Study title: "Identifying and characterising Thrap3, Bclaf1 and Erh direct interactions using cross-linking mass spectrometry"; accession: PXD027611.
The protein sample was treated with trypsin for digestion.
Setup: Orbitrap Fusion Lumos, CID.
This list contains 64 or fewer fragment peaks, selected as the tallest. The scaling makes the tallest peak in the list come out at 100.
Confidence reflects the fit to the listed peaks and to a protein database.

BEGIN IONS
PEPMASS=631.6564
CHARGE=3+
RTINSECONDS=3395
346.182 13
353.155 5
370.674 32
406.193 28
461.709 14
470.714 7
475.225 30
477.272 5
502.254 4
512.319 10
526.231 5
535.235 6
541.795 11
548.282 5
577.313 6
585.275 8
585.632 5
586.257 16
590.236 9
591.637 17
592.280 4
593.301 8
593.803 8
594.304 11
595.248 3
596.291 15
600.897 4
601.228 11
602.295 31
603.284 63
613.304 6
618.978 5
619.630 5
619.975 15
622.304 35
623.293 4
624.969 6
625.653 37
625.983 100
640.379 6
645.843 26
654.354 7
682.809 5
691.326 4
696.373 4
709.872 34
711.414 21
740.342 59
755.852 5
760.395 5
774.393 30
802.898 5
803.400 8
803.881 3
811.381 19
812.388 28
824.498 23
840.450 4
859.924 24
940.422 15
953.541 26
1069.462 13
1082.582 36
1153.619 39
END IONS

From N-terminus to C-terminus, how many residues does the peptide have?
16 amino acid residues.

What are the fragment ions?
y3 +GNR: 346.182
y4 +E: 475.225
y5 +Q: 603.284
y6 +H: 740.342
y6 2+: 370.674
y7 +A: 811.381
y7 2+: 406.193
y8 +E: 940.422
y8 2+: 470.714
y9 +E: 1069.462
y9 2+: 535.235
y12 2+ +QAL: 691.326
y13 2+ +E: 755.852
y14 2+ +L: 812.388
b4: 512.319
b5 +Q: 640.379
b6 +A: 711.414
b7 +L: 824.498
b8 +E: 953.541
b8 2+: 477.272
b9 +E: 1082.582
b9 2+: 541.795
b10 +A: 1153.619
b10 2+: 577.313
b11 2+ +H: 645.843
b12 2+ +Q: 709.872
b13 2+ +E: 774.393
b14 2+ +G: 802.898
b15 2+ +N: 859.924
y5-H2O: 585.275
y5-NH3: 586.257
y8-H2O 2+: 461.709
y9-H2O 2+: 526.231
y12-NH3 2+: 682.809
y14-NH3 2+: 803.881
precursor-H2O 3+: 625.653
precursor-NH3 3+: 625.983
b14 2+ M+1: 803.400

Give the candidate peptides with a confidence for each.
LRLEQALEEAHQEGNR
Confidence in the match: very strong

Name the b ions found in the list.
b4, b5, b6, b7, b8, b9, b10, b11, b12, b13, b14 and b15.

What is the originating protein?
CDK5 regulatory subunit-associated protein 2 (Cdk5rap2, Q8K389), residues 414 to 429.

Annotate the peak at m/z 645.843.
mz=645.843; ion=b11 2+; description=the first 11 residues (LRLEQALEEAH), charge 2+

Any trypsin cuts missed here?
1; cleavage was missed after R2.